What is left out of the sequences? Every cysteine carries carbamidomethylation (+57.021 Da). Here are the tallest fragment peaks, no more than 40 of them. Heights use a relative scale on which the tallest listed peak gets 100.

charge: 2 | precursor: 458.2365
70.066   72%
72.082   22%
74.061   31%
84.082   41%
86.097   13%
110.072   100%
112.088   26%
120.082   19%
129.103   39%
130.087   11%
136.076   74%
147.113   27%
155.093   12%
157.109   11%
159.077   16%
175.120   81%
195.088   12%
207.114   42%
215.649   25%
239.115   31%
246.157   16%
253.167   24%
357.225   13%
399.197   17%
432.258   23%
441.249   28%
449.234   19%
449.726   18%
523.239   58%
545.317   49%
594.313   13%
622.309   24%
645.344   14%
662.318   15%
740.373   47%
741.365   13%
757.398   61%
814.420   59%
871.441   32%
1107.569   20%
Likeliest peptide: TGPDDVRR (almost certain, 98%)
Modifications: none
Monoisotopic mass: 914.4570 Da
Intensity explained: 42%
Cleavages seen: 4 of 7
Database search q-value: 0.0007
Protein's organism: Streptomyces rimosus
Stretches of unproven order: P3-D4, D5-R7
Marked peaks:
70.066   72% (imm(P))
72.082   22% (imm(V))
74.061   31% (a(1))
84.082   41% (unassigned)
86.097   13% (unassigned)
110.072   100% (unassigned)
112.088   26% (imm(R-17))
120.082   19% (unassigned)
129.103   39% (unassigned)
130.087   11% (unassigned)
136.076   74% (unassigned)
147.113   27% (unassigned)
155.093   12% (unassigned)
157.109   11% (y(1)-18)
159.077   16% (b(2))
175.120   81% (y(1))
195.088   12% (unassigned)
207.114   42% (unassigned)
215.649   25% (unassigned)
239.115   31% (unassigned)
246.157   16% (unassigned)
253.167   24% (unassigned)
357.225   13% (unassigned)
399.197   17% (y(7)-17^2)
432.258   23% (unassigned)
441.249   28% (unassigned)
449.234   19% (p-18^2)
449.726   18% (p-17^2)
523.239   58% (unassigned)
545.317   49% (y(4))
594.313   13% (unassigned)
622.309   24% (unassigned)
645.344   14% (unassigned)
662.318   15% (unassigned)
740.373   47% (y(6)-17)
741.365   13% (unassigned)
757.398   61% (y(6))
814.420   59% (y(7))
871.441   32% (unassigned)
1107.569   20% (unassigned)

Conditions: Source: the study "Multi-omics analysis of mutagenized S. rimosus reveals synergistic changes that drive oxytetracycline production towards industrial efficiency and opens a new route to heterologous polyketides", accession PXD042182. Taxon: Streptomyces rimosus subsp. rimosus. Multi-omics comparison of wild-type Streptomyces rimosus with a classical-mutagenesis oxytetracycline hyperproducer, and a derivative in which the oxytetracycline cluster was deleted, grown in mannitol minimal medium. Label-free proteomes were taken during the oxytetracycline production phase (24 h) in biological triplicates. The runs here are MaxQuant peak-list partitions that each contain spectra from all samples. Protease for the digest: trypsin. MS instrument: Q Exactive HF. The software merged each recognised isotope cluster into one peak at charge 1.